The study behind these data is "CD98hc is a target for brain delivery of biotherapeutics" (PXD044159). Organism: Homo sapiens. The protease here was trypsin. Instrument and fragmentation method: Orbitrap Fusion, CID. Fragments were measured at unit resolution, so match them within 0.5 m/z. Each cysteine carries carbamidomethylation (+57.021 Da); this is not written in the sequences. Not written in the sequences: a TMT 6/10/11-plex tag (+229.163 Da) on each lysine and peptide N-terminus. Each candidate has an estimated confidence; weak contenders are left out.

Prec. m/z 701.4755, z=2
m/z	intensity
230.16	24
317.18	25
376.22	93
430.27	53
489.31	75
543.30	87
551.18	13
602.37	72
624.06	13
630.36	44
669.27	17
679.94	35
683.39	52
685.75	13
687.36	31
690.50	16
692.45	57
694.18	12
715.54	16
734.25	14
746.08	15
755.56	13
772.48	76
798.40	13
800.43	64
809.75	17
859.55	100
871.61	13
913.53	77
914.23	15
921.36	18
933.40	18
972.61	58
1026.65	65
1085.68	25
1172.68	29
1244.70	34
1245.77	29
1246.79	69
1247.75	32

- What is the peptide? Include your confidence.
  SLLSGLLIK - very high, 99%

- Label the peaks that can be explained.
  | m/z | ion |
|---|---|
| 317.18 | b1 |
| 376.22 | y1 |
| 430.27 | b2 |
| 489.31 | y2 |
| 543.30 | b3 |
| 602.37 | y3 |
| 630.36 | b4 |
| 669.27 | b5-H2O |
| 687.36 | b5 |
| 692.45 | prec-H2O++ |
| 715.54 | y4 |
| 755.56 | y5-NH3 |
| 772.48 | y5 |
| 800.43 | b6 |
| 859.55 | y6 |
| 913.53 | b7 |
| 972.61 | y7 |
| 1026.65 | b8 |
| 1085.68 | y8 |

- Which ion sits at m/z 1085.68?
  The ion y8 gives the peak at m/z 1085.68; it corresponds to the last 8 residues (LLSGLLIK), charge 1+.